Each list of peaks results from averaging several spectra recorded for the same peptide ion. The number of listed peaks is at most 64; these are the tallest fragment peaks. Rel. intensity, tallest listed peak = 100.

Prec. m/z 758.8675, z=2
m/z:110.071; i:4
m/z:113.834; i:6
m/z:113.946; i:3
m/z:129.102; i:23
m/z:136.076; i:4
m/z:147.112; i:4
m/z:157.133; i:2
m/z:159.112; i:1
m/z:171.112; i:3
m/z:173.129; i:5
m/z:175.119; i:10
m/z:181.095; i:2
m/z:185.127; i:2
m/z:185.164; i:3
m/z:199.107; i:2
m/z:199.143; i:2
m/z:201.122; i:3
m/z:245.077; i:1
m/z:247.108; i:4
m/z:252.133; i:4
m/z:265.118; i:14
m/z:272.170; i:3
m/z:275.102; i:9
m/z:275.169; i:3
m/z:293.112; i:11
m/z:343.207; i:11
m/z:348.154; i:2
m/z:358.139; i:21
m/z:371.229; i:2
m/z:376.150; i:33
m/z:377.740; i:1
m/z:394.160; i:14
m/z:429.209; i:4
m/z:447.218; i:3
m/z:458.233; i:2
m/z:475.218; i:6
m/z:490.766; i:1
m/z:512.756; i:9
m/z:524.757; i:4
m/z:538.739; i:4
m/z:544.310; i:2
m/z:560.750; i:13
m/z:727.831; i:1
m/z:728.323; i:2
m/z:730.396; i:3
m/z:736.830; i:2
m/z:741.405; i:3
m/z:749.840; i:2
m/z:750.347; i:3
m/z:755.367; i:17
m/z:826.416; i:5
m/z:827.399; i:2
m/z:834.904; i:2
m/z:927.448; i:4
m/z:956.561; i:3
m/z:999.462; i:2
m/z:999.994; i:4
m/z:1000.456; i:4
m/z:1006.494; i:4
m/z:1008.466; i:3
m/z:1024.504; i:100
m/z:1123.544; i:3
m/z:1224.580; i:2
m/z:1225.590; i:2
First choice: EYTVPTAPAEDAPR - 0.99
Chemical formula: C66H101N17O24 | Theoretical neutral mass: 1515.7205 Da | Cleavages seen: 10 of 13 | Taxon: Escherichia coli | Order not shown by the fragments: E1-Y2, P8-E10
Peaks accounted for: y10 at 1024.50 | b3-H2O at 376.15 | y7 at 755.37 | b3 at 394.16 | a2 at 265.12 | b2 at 293.11 | y3 at 343.21 | y1 at 175.12 | b2-H2O at 275.10 | y10²⁺ at 512.76 | b4-H2O at 475.22 | y8 at 826.42 | internal TV-CO at 173.13 | y9 at 927.45 | y10-H2O at 1006.49 | Y immonium at 136.08 | internal TV at 201.12 | internal PT-CO at 171.11 | precursor-NH3²⁺ at 750.35 | y2 at 272.17 | internal PT-H2O at 181.10 | internal PT at 199.11 | y4 at 458.23 | internal ED at 245.08

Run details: Sample source (organism): Escherichia coli. Fragmentation was done with HCD.